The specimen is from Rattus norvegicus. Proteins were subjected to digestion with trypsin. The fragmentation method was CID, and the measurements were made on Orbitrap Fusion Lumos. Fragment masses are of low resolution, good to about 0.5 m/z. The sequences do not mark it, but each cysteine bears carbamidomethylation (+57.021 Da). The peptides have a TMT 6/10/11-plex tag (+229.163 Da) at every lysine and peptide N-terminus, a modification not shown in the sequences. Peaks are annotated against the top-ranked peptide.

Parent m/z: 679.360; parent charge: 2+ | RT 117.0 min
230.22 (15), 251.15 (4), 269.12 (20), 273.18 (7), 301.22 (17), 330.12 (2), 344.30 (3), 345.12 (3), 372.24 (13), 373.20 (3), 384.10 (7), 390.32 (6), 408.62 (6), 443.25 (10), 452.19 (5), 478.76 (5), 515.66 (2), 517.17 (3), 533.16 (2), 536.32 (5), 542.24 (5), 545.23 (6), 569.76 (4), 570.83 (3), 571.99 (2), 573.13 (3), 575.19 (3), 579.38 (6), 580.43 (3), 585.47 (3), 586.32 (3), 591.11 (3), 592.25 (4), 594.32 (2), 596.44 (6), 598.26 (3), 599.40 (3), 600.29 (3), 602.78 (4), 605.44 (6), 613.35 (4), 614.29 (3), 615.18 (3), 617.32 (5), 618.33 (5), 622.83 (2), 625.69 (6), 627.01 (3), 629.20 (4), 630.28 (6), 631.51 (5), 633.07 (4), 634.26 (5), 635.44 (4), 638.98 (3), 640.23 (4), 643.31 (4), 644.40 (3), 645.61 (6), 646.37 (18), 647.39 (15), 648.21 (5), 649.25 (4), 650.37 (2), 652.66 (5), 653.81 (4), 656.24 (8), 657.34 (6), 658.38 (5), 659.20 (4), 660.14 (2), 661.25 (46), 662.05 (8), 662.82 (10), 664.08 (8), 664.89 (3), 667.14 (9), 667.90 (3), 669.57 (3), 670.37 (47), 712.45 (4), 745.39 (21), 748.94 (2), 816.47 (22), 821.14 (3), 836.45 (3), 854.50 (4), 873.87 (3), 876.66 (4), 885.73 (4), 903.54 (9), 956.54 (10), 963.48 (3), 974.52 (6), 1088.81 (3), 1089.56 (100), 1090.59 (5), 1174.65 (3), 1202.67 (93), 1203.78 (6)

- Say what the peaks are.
  y2+ at 269.12, y3+ at 384.10, y5+ at 542.24, y6+ at 613.35, y7+ at 712.45, b4+ at 646.37, b5+ at 745.39, b6+ at 816.47, b7+ at 903.54, b8+ at 974.52, b9+ at 1089.56, b10+ at 1202.67, y2-H2O+ at 251.15, b8-H2O+ at 956.54, a4+ at 618.33, precursor-H2O++ at 670.37, b9+ isotope at 1090.59, b10+ isotope at 1203.78

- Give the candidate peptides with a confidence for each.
  SSLEVASADIH - almost certain

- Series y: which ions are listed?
  y2, y3, y5, y6 and y7.

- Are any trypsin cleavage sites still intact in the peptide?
  Missed sites: 0.

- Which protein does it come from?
  C-type lectin domain family 4 member F (Clec4f, P10716), residues 173 to 183.

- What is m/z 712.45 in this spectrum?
  Identity of m/z 712.45: y7+ - the last 7 residues (VASADIH), charge 1+.